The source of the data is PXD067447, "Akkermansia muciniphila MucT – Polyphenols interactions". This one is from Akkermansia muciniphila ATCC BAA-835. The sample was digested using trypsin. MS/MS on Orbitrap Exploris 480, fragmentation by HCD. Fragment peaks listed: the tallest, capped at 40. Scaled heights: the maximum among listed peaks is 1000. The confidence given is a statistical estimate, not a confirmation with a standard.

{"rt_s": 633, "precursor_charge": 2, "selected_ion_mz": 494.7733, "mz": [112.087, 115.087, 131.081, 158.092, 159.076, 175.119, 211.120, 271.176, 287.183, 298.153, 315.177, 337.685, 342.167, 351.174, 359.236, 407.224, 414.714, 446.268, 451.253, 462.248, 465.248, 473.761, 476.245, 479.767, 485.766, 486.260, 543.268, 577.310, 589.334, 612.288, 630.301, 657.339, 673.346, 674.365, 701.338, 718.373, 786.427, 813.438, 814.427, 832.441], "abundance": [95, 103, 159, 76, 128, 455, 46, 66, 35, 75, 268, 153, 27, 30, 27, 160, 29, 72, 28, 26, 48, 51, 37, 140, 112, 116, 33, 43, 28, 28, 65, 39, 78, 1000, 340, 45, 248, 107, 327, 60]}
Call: SARPMSALR
Confidence in the match: 0.99
Formula: C40H73N15O12S | Explained intensity: 88% | Bonds covered: 8 of 8 | Taxon: Akkermansia muciniphila | Residues the ladder does not order: none
Identified fragments: 112.087 imm(R-17) | 131.081 a2 | 158.092 y1-17 | 159.076 b2 | 175.119 y1 | 271.176 y2-17 | 287.183 a3 | 298.153 b3-17 | 315.177 b3 | 337.685 y6^2 | 342.167 b7-18^2 | 351.174 b7^2 | 359.236 y3 | 407.224 y7-17^2 | 446.268 y4 | 451.253 y8^2 | 485.766 prec-18^2 | 486.260 prec-17^2 | 543.268 b5 | 577.310 y5 | 612.288 b6-18 | 630.301 b6 | 657.339 y6-17 | 673.346 a7 | 674.365 y6 | 701.338 b7 | 786.427 a8 | 813.438 y7-17 | 814.427 b8